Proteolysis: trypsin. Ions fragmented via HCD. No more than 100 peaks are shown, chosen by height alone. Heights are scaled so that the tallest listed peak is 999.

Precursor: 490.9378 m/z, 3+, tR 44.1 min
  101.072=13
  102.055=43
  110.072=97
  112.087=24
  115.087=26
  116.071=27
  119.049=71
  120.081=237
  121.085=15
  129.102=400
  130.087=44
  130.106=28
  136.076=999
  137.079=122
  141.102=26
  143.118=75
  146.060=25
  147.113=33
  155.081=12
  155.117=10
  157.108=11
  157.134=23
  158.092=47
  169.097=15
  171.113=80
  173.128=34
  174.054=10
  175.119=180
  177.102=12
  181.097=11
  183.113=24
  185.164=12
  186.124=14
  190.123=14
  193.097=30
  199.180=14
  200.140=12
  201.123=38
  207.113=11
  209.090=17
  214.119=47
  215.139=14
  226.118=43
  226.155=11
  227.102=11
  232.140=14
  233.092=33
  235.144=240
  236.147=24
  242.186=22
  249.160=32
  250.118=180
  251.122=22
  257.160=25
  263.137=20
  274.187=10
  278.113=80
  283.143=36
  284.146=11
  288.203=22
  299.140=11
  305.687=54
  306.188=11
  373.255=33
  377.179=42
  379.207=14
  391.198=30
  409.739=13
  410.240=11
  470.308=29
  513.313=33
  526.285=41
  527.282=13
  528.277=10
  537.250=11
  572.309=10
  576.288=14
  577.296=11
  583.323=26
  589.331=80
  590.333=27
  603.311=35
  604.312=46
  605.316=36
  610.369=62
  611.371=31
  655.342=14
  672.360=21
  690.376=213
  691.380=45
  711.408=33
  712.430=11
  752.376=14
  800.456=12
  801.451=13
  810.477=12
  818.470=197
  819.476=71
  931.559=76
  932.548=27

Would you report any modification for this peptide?
No, none to report.

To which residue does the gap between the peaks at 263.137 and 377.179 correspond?
Here the gap is 114.042, a match for asparagine (N) with its residue mass of 114.043.

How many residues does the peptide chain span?
12 residues.

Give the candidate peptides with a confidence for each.
YVNYIKTSEVVR
Certainty: 0.99

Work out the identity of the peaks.
E immonium 102.055
R-NH3 immonium 112.087
Y immonium 136.076
Y immonium M+1 137.079
y1-H2O+ 157.108
y1-NH3+ 158.092
y1+ 175.119
internal-VN-CO 186.124
internal-VN 214.119
a2+ 235.144
a2+ M+1 236.147
internal-IK 242.186
internal-NY-CO 250.118
internal-NY-CO M+1 251.122
y2-NH3+ 257.160
b2+ 263.137
y2+ 274.187
internal-NY 278.113
y3+ 373.255
b3+ 377.179
internal-NYI 391.198
y7++ 409.739
y7++ M+1 410.240
y5+ 589.331
y5+ M+1 590.333
y6-H2O+ 672.360
y6+ 690.376
y6+ M+1 691.380
y7-H2O+ 800.456
y7-NH3+ 801.451
y7+ 818.470
y7+ M+1 819.476
y8+ 931.559